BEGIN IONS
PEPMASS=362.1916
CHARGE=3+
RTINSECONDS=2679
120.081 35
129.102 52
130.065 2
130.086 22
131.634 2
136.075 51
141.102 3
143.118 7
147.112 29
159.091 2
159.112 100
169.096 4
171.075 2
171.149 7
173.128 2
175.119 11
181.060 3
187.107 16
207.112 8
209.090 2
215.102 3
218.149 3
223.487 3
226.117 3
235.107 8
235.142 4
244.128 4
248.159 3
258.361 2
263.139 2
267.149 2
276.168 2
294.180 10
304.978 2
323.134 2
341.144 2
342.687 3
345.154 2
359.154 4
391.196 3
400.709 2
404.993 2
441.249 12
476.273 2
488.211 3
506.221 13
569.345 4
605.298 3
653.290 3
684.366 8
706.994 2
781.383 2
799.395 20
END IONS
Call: SVVDDKFFK
Match probability: 0.99
Alternatives: -
PTMs: none; Molecular formula: C51H77N11O15; Precursor mass error: -6.5 ppm; Backbone bonds with an ion: 7 of 8; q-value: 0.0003; Organism: Mus musculus; Neutral mass: 1083.553 Da
Fragment matches: 120.081 -> imm(F), 129.102 -> y1-H2O, 130.086 -> y1-NH3, 147.112 -> y1, 159.112 -> a2, 169.096 -> b2-H2O, 187.107 -> b2, 215.102 -> int VD, 244.128 -> int DK, 276.168 -> y2-H2O, 294.180 -> y2, 342.687 -> y5²⁺, 359.154 -> int DDK, 391.196 -> y6-H2O²⁺, 441.249 -> y3, 506.221 -> int DDKF, 569.345 -> y4, 684.366 -> y5, 781.383 -> y6-H2O, 799.395 -> y6

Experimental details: Sample from Mus musculus. Conditions of this sample: material: male germ cells; fraction: fraction 2. The protease used was trypsin. The mass spectrometer used was Q Exactive HF, with HCD as the fragmentation method.